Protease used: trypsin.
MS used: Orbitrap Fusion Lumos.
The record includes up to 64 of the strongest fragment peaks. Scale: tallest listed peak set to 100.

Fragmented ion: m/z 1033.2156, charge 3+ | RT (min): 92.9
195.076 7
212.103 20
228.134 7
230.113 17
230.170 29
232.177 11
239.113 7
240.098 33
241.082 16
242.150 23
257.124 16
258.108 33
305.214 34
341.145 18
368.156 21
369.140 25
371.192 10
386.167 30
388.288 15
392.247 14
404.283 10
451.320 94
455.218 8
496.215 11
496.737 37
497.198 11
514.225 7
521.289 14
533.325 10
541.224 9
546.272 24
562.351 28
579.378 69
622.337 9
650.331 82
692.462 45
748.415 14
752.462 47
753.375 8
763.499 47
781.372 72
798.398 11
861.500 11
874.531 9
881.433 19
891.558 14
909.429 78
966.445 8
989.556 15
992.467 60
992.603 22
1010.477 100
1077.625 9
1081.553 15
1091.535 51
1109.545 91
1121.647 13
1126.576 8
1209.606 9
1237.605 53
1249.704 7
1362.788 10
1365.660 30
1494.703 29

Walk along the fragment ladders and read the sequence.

The precursor sits at m/z 1033.2156 with charge 3+, so the neutral mass is 3096.625 Da.

Take water plus a proton (19.018) as the start and read the y series from the C-terminus:
y1 451.320: +432.302 = K(+304.21)
y2 579.378: +128.058 = Q
y3 692.462: +113.084 = L/I
y4 763.499: +71.037 = A
y5 891.558: +128.059 = Q
y6 992.603: +101.045 = T
y7 1121.647: +129.044 = E
y8 1249.704: +128.057 = Q
y9 1362.788: +113.084 = L/I
The last y ion falls 1734.84 short of MH+, which corresponds to a gap that this step does not resolve

b-ion series, N-terminus onward, starting at 1.007 (a proton):
b1 392.247: +391.240 = S with the terminal +304.21
b2 521.289: +129.042 = E
b3 650.331: +129.042 = E
b4 781.372: +131.041 = M
b5 909.429: +128.057 = Q
b6 1010.477: +101.048 = T
b7 1109.545: +99.068 = V
b8 1237.605: +128.060 = Q
b9 1365.660: +128.055 = Q
b10 1494.703: +129.043 = E

Between the cleavages of b 1494.703 and y 1362.788, by the precursor mass: 241.15 = possibly L/I + Q (order not shown)

Sequence with mass gaps: [TMTpro]-SEEMQTVQQE[241.15 Da]LQETQALQK[TMTpro]. Any L could be I.

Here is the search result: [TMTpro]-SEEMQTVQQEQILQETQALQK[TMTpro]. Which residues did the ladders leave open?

QI weighs 241.143, for the gap of 241.15.
The peptide's calculated mass is 3096.626 Da.

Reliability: 0.99
What each peak is:
y(1): 451.320
y(2): 579.378
y(3): 692.462
y(4): 763.499
y(5): 891.558
y(6): 992.603
y(7): 1121.647
y(8): 1249.704
y(9): 1362.788
b(1): 392.247
b(2): 521.289
b(3): 650.331
b(4): 781.372
b(5): 909.429
b(6): 1010.477
b(7): 1109.545
b(8): 1237.605
b(9): 1365.660
b(10): 1494.703
y(2)-NH3: 562.351
y(5)-NH3: 874.531
b(6)-H2O: 992.467
b(7)-H2O: 1091.535
a(3): 622.337
a(4): 753.375
a(5): 881.433
a(7): 1081.553
a(8): 1209.606
int(QT-H2O): 212.103
int(VQ): 228.134
int(QT): 230.113
int(QE-H2O): 240.098
int(QI): 242.150
int(QQ): 257.124
int(QE): 258.108
int(QQE-H2O): 368.156
int(EQI): 371.192
int(QQE): 386.167
int(QQEQ): 514.225
cleaved tag: 305.214